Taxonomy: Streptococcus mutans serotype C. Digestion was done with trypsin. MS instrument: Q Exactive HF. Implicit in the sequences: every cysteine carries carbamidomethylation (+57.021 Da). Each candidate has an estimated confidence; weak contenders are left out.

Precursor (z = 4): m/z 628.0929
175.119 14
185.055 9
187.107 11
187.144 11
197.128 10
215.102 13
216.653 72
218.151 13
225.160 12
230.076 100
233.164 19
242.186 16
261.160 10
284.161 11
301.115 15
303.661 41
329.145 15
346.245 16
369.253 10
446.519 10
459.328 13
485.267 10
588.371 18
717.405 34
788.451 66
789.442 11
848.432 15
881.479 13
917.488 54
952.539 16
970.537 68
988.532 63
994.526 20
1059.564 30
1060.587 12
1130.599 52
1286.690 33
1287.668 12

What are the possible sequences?
GLVDNAPSVLKEGVAAAEAEELKAK [high]

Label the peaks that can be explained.
y2 = 218.151; y3 = 346.245; y4 = 459.328; y5 = 588.371; y6 = 717.405; y7 = 788.451; y8 = 917.488; y9 = 988.532; y10 = 1059.564; y11 = 1130.599; y13 = 1286.690; y19^2 = 970.537; a3 = 242.186; SV internal = 187.107; VD internal = 215.102; DN internal = 230.076; PSV internal = 284.161; DNA internal = 301.115; VDN internal = 329.145

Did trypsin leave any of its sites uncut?
2, located after K11 and K23.